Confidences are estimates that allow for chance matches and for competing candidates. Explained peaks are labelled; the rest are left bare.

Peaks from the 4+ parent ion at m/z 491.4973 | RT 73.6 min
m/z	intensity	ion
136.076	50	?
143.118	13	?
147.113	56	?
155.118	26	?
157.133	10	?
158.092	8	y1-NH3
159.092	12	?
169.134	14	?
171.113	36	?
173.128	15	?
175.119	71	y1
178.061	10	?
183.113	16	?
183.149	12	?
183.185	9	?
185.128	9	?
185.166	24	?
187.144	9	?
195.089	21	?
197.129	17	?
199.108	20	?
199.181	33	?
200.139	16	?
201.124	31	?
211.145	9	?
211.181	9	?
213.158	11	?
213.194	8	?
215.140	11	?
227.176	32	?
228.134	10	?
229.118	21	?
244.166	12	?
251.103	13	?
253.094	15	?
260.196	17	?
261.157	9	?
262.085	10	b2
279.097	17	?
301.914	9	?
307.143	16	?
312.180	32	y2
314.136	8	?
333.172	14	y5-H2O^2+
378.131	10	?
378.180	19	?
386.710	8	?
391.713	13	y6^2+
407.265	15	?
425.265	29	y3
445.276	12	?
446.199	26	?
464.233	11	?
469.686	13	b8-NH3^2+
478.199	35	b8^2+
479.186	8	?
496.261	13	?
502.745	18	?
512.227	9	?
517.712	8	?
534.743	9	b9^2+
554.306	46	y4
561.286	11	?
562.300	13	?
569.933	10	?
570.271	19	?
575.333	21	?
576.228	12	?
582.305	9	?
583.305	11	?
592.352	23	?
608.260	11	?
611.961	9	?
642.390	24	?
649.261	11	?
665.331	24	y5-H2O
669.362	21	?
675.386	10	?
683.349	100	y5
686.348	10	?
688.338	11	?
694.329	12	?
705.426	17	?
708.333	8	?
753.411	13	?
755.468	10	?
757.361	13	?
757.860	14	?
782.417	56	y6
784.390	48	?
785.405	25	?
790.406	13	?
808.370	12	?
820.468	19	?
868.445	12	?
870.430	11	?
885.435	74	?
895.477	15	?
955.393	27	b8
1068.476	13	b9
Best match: M[Oxidation]NVDHEVNLLVEEIHR, probability 99%
Modified residues: oxidation on M1
Mass error: -1.4 ppm
Backbone bonds with an ion: 9 of 15
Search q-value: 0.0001
Protein: Costars family protein ABRACL (ABRACL, Q9P1F3)
Residues: 1-16
Organism: Homo sapiens

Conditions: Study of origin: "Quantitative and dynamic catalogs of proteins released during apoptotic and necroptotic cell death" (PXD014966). Sample from Homo sapiens. Experimental condition: time: 7 h; method: label-free. The protease here was trypsin. Fragmentation type: HCD.